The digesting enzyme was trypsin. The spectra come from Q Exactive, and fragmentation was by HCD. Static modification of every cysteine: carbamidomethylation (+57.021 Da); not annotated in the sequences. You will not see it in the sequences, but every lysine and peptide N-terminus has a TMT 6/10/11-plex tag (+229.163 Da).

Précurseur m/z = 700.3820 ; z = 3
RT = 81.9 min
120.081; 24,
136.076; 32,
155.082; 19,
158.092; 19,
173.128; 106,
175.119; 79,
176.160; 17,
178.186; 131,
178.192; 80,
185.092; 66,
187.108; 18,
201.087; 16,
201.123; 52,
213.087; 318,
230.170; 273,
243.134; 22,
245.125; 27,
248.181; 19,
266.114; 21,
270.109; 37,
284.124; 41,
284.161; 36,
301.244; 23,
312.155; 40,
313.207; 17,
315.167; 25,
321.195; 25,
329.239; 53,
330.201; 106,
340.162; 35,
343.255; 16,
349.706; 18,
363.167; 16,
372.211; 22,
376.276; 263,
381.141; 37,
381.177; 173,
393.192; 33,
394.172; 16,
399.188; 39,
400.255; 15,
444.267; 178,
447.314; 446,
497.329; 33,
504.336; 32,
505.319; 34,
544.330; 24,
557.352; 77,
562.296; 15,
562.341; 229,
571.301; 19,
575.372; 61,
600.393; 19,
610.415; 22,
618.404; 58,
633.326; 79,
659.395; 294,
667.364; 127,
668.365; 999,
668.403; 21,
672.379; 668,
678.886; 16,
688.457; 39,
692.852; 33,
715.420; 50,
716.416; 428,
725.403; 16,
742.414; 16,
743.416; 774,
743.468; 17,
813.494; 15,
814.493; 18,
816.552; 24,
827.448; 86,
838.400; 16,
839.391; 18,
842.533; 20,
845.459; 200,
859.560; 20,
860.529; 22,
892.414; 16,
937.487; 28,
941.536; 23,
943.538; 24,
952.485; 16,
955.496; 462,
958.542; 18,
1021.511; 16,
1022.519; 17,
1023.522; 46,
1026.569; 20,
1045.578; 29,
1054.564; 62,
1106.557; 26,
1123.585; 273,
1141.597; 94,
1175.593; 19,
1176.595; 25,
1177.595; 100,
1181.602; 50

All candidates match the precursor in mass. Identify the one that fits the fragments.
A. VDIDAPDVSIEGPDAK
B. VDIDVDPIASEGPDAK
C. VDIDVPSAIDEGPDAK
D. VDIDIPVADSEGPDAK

Choice A, VDIDAPDVSIEGPDAK. Matched b and y ions by option: 17 for A, 11 for B, 12 for C and 11 for D.

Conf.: 99%
Annotated peaks:
  155.082 int. GP
  173.128 int. SI-CO
  185.092 int. PD-CO
  187.108 int. VS
  201.123 int. SI
  213.087 int. PD
  230.170 whole tag
  243.134 int. IE
  270.109 int. GPD
  284.124 int. DAP
  301.244 a1+
  312.155 int. PDV
  321.195 y4-H2O++
  329.239 b1+
  330.201 y4++
  349.706 y5-H2O++
  376.276 y1+
  399.188 int. PDVS
  444.267 b2+
  447.314 y2+
  544.330 y3-H2O+
  557.352 b3+
  562.341 y3+
  659.395 y4+
  672.379 b4+
  715.420 a5+
  716.416 y5+
  725.403 b5-H2O+
  743.416 b5+
  827.448 y6-H2O+
  845.459 y6+
  937.487 b7-H2O+
  955.496 b7+
  958.542 y7+
  1026.569 a8+
  1045.578 y8+
  1054.564 b8+
  1123.585 b9-H2O+
  1141.597 b9+